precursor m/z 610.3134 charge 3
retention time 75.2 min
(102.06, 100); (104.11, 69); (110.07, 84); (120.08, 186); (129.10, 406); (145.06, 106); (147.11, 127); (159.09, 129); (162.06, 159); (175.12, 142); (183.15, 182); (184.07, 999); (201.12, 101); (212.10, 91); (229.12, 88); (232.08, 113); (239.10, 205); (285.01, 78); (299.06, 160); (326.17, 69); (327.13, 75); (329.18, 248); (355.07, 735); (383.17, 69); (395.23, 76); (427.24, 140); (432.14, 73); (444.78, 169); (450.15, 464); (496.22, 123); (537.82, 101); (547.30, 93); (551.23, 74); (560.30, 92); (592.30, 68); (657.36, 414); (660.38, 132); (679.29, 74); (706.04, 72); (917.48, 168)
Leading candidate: CGINYQPPTVVPGGDLAK (90%)
Measured neutral mass: 1827.918 Da
Annotation:
y1 147.11
y6 560.30
y7 657.36
y7++ 329.18
b5 551.23
b6 679.29
y1-H2O 129.10
y2-NH3 201.12

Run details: Sampled organism(s): Arabidopsis thaliana. Label-free peptidomics compares the endogenous leaf peptidome of wild-type Arabidopsis (Col-0) with a top1top2 thimet oligopeptidase double knockout to find putative TOP substrates in vivo. Three biological replicates per genotype were grown for 6 weeks and leaves harvested. Sample conditions: strain: Col-0; material: leaf (rosette); genotype: wild type; time: 6 weeks; extract: TCA/acetone extract, SCX peptide enrichment. The proteins underwent trypsin digestion. Spectra were acquired on Q Exactive HF-X.